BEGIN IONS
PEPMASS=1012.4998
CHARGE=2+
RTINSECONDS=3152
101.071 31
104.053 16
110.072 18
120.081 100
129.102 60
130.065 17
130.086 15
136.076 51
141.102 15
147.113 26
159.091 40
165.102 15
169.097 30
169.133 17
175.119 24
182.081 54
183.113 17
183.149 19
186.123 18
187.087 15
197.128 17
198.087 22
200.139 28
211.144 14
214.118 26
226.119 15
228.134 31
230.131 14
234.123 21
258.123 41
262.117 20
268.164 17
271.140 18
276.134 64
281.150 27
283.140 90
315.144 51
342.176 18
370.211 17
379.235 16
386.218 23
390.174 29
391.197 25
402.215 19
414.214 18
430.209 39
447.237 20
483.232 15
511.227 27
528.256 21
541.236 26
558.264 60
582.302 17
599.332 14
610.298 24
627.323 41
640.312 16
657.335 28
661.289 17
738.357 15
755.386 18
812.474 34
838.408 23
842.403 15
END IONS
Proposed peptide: AWGVNVQSLSGSPANFQVY [firm]
Chemical formula: C92H134N24O28
Intensity explained: 54%
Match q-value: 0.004
Protein: Serine hydroxymethyltransferase (PCOR1329_LOCUS23463, A0ABN9RSZ7)
Peptide ends: one end was not made by the enzyme
Residues the ladder does not order: A1-W2, S8-S12, P13-Q17
Fragment assignments: 101.071 [Imm-Q] | 120.081 [Imm-F] | 136.076 [Imm-Y] | 159.091 [Imm-W] | 182.081 [y1] | 230.131 [a2] | 258.123 [b2] | 271.140 [internal GVN] | 281.150 [y2] | 283.140 [internal PAN] | 315.144 [b3] | 342.176 [internal NVQ] | 386.218 [a4] | 390.174 [internal NFQ] | 391.197 [y3-H2O] | 414.214 [b4] | 430.209 [internal PANF] | 511.227 [b5-NH3] | 528.256 [b5] | 558.264 [internal PANFQ] | 599.332 [a6] | 610.298 [b6-NH3] | 627.323 [b6] | 657.335 [internal PANFQV] | 738.357 [b7-NH3] | 755.386 [b7] | 838.408 [y7]

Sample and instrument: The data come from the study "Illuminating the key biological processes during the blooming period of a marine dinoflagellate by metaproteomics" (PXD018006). The sample analysed here came from Prorocentrum donghaiense. Metaproteomic comparison of field-collected cells of the bloom-forming marine dinoflagellate Prorocentrum donghaiense at non-bloom, mid-bloom and late-bloom stages, asking how high biomass growth is sustained under low CO2 and inorganic nutrients. The deposited runs appear to be high-pH fractions of peptide samples. Sample conditions: material: cells (field phytoplankton); setting: coastal sea, dinoflagellate bloom area; extract: tryptic peptides, high-pH reversed-phase fraction. Protein digestion was performed with trypsin. Tandem mass spectra were obtained on Q Exactive HF by means of HCD fragmentation.